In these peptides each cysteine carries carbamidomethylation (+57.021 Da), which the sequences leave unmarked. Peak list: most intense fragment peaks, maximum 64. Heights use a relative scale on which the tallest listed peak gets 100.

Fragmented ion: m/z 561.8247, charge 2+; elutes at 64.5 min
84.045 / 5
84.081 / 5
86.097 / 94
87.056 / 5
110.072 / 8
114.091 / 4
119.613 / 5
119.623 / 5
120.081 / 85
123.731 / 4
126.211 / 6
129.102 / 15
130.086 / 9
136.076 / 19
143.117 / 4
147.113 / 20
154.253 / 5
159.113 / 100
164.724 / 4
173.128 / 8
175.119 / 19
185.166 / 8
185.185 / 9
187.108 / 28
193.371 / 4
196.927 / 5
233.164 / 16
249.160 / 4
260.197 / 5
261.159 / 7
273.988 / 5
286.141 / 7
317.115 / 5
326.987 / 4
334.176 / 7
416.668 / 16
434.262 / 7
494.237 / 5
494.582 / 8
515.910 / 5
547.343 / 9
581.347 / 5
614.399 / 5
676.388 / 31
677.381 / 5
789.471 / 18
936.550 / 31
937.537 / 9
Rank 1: SVFLELSSLK
Assignment confidence: 0.99
Molecular formula: C52H87N11O16; Monoisotopic mass: 1121.6332 Da; Error: +1.4 ppm; Explained intensity: 70%; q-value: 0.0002; Neutral mass: 1121.635 Da
Identified fragments:
m/z 159.113: a2
m/z 86.097: imm L/I
m/z 120.081: imm F
m/z 936.550: y8
m/z 676.388: y6
m/z 187.108: b2
m/z 147.113: y1
m/z 789.471: y7
m/z 233.164: int. FL-28
m/z 129.102: y1-18
m/z 547.343: y5
m/z 130.086: y1-17
m/z 261.159: int. FL
m/z 434.262: y4
m/z 334.176: b3
m/z 84.045: imm E-18
m/z 84.081: imm K-17
m/z 260.197: y2

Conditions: This one is from Drosophila melanogaster. The protease here was trypsin. Instrument: Q Exactive HF (fragmentation by HCD).